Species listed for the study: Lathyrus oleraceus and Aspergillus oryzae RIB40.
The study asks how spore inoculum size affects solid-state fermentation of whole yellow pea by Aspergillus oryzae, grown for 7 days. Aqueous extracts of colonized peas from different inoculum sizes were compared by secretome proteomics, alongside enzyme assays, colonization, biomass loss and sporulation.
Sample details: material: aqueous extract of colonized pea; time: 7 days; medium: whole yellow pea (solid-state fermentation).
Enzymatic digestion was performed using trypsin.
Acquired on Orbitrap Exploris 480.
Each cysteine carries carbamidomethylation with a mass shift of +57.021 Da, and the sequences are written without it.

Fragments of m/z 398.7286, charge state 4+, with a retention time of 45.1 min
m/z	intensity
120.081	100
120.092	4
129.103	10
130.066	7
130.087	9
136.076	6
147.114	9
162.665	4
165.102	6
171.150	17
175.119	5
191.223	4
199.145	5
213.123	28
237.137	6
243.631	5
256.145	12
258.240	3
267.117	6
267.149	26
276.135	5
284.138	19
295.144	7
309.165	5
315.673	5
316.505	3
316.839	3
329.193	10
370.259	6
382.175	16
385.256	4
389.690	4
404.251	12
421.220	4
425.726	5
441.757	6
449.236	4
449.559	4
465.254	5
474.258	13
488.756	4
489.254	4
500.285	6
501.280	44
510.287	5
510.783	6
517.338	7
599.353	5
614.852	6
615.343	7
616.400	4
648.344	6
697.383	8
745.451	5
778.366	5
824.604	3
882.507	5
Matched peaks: 147.11 [y(1)+ +K], 404.25 [y(4)+ +SGL], 517.34 [y(5)+ +L], 616.40 [y(6)+ +V], 745.45 [y(7)+ +E], 882.51 [y(8)+ +H], 441.76 [y(8)++], 510.29 [y(9)++ +H], 697.38 [y(12)++ +FQV], 465.25 [y(12)+++], 199.15 [b(2)+ +VV], 488.76 [b(8)++], 129.10 [y(1)-H2O+], 130.09 [y(1)-NH3+], 501.28 [y(9)-H2O++], 614.85 [y(11)-H2O++], 615.34 [y(11)-NH3++], 171.15 [a(2)+], 237.14 [internal VH], 276.14 [internal FQ], 120.08 [imm. F], 489.25 [b(8)++ M+1]
Ranking:
1. VVFQVHHEVLSGLK: 99%
Modifications: none
Molecular formula: C74H118N20O19
Monoisotopic mass: 1590.8882 Da
Error: -1.8 ppm
Explained intensity: 52%
Backbone bonds with an ion: 8 of 13
Species: Aspergillus oryzae
Neutral mass: 1590.885 Da
Order taken from the database: F3-V5, S11-L13